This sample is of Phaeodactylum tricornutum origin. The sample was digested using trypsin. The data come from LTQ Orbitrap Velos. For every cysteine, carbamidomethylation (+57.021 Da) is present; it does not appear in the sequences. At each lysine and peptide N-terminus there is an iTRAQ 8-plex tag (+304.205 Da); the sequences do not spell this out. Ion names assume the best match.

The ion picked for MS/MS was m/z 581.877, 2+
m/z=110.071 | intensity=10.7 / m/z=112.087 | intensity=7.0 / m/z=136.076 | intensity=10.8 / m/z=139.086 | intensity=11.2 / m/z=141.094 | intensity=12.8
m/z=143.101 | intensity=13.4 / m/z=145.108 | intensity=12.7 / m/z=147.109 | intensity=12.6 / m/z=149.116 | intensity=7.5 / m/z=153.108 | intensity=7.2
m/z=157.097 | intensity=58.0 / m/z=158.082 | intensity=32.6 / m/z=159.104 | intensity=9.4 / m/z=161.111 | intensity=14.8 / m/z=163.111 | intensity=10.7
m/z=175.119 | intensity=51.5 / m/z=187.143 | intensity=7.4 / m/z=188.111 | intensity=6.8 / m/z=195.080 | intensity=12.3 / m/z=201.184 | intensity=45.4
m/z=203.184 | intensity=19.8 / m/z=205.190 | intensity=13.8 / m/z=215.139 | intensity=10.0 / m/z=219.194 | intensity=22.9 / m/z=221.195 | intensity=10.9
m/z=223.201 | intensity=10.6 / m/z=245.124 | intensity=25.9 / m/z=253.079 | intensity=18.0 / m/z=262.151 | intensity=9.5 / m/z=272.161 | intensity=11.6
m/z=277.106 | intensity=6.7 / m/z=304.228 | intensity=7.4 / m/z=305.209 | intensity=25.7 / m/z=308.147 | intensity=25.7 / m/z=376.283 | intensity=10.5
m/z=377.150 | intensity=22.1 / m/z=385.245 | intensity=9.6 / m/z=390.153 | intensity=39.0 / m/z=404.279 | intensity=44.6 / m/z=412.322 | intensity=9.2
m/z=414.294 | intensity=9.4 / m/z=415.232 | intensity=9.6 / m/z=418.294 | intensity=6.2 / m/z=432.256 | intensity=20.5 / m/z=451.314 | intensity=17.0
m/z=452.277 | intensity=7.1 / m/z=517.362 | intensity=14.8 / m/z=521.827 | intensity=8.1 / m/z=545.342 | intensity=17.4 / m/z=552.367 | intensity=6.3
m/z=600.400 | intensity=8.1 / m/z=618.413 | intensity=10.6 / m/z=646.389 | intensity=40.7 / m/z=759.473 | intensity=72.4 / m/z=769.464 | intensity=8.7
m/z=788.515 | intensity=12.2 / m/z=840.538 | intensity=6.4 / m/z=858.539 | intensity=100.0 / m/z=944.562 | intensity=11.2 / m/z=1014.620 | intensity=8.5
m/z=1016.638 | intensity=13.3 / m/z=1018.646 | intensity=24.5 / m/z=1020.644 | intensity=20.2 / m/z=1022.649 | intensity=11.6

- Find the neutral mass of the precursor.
  A neutral mass of 1161.739 Da follows from (m/z − 1.00728) × 2.

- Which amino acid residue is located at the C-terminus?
  Arginine, symbol R.

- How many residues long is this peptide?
  Residues: 8.

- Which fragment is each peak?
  {"y1 +R": 175.119, "y2 +S": 262.151, "y4 +GL": 432.256, "y5 +L": 545.342, "y6 +T": 646.389, "y7 +L": 759.473, "b1 +V": 404.279, "b2 +L": 517.362, "b3 +T": 618.413, "b5 +LG": 788.515, "y2-NH3": 245.124, "y4-NH3": 415.232, "b3-H2O": 600.400, "a1": 376.283, "int. TLG": 272.161, "int. LTLG": 385.245, "immonium R-NH3": 112.087}

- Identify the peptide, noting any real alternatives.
  1) VLTLGLSR	99%

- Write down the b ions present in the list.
  b1, b2, b3 and b5.

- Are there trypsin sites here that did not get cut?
  Missed cleavages: none.